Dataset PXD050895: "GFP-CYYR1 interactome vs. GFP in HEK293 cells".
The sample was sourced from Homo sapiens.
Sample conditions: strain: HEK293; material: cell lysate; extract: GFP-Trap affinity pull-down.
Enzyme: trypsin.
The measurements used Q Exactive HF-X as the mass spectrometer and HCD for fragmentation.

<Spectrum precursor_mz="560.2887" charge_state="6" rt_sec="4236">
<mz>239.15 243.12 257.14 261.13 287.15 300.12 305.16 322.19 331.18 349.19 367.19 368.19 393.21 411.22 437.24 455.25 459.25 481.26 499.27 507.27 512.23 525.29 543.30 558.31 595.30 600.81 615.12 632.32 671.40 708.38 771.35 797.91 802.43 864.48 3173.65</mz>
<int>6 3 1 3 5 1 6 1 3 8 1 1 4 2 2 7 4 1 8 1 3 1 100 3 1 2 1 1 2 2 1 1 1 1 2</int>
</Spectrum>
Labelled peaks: y2-NH3+ 305.16, y6-NH3++ 393.21, y3+ 459.25, y4+ 558.31, y10++ 600.81, y5+ 671.40, y2+ 322.19
Ranked matches:
  ASEPAGGPRREDIVDTMVFKPSDVMLVHFR (60%)
  none of these (40%)
Measured neutral mass: 3355.689 Da